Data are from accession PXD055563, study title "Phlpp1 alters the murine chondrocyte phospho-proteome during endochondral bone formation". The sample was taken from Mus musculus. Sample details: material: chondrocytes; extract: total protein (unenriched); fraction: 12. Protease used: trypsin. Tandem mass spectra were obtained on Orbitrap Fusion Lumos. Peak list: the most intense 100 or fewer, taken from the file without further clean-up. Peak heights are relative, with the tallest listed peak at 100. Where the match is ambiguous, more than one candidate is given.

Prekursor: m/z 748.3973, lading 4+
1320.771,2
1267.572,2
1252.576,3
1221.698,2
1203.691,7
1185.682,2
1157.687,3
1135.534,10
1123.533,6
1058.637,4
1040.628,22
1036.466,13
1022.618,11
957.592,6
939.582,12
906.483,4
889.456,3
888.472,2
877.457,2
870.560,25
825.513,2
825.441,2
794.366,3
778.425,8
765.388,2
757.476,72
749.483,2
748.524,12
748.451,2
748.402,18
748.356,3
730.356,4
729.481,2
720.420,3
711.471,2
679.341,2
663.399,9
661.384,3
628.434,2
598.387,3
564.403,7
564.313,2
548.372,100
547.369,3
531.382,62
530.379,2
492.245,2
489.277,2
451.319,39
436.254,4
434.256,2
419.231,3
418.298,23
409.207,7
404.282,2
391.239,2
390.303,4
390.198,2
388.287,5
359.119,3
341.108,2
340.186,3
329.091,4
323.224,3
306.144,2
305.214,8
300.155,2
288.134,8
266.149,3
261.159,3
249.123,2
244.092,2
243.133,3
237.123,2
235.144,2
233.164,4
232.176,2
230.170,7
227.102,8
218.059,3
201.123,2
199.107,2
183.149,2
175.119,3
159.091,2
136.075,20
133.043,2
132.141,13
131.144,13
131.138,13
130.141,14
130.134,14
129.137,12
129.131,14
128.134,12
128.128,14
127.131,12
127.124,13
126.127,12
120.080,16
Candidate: (+304.21)-IIPEISTYVGTFLEGC(+57.02)QDDPK(+304.21) (99%)
Modified residues: a TMTpro tag on the N-terminus, carbamidomethylation on C16 and a TMTpro tag on K21
Formula: C122[13C]14H214N26[15N]4O42S
Mass error: -0.1 ppm
Bond coverage: 16 of 20
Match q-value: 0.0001
Protein: Myb-binding protein 1A (Mybbp1a, Q7TPV4)
Peak identities:
451.319: y1+ +K(+304.21)
548.372: y2+ +P
663.399: y3+ +D
778.425: y4+ +D
906.483: y5+ +Q
1123.533: y7+ +GC(+57.02)
1252.576: y8+ +E
418.298: b1+ +(+304.21)-I
531.382: b2+ +I
628.434: b3+ +P
757.476: b4+ +E
870.560: b5+ +I
957.592: b6+ +S
1058.637: b7+ +T
1221.698: b8+ +Y
1320.771: b9+ +V
888.472: y5-H2O+
889.456: y5-NH3+
939.582: b6-H2O+
1040.628: b7-H2O+
1203.691: b8-H2O+
390.303: a1+
729.481: a4+
199.107: internal PE-CO
201.123: internal IS
218.059: internal GC(+57.02)
227.102: internal PE
233.164: internal FL-CO
243.133: internal EI
244.092: internal QD
249.123: internal TF
261.159: internal FL
288.134: internal GTF-H2O
300.155: internal LEG
306.144: internal GTF
340.186: internal IPE
359.119: internal QDD
419.231: internal GTFL
120.080: Imm-F
133.043: Imm-C(cam)
136.075: Imm-Y
305.214: cleaved tag
126.127: reporter
127.124: reporter
127.131: reporter
128.128: reporter
128.134: reporter
129.131: reporter
129.137: reporter
130.134: reporter
130.141: reporter
131.138: reporter
131.144: reporter
132.141: reporter